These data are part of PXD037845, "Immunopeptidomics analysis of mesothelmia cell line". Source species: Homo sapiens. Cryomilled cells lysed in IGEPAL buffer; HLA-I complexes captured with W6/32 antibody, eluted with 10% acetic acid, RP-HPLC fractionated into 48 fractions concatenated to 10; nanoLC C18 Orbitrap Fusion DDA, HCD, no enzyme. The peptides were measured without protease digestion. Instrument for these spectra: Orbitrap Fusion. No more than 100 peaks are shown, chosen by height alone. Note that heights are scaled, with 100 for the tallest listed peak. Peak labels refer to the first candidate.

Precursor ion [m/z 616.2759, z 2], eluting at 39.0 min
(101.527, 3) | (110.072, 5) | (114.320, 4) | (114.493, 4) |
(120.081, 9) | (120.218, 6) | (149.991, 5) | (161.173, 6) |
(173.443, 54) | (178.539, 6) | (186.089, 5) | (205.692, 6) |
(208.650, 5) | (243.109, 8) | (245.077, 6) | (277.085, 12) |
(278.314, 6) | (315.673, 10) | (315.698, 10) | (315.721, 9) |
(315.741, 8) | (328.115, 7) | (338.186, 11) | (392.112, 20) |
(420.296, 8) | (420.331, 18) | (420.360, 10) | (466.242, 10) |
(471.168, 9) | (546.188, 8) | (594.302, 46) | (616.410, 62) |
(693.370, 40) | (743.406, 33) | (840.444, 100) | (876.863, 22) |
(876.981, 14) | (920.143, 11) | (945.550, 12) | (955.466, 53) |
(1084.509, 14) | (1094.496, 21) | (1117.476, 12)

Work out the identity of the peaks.
* 338.186 = y2 +RY
* 466.242 = y3 +Q
* 594.302 = y4 +Q
* 693.370 = y5 +V
* 840.444 = y6 +F
* 955.466 = y7 +D
* 1084.509 = y8 +E
* 277.085 = b2 +M(+15.99)E
* 392.112 = b3 +D
* 328.115 = b3-CH4SO
* 245.077 = int. ED
* 120.081 = immonium F

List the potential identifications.
M(+15.99)EDFVQQRY
Probability: 99%

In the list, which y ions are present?
y2, y3, y4, y5, y6, y7 and y8.

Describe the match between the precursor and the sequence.
Calculated m/z: 616.2742; error: +2.7 ppm.

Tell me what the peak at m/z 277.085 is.
The peak at m/z 277.085 belongs to b2, i.e. the first 2 residues (ME), charge 1+.

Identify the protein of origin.
Melanoma-associated antigen F1 (MAGEF1, Q9HAY2), residues 215 to 223.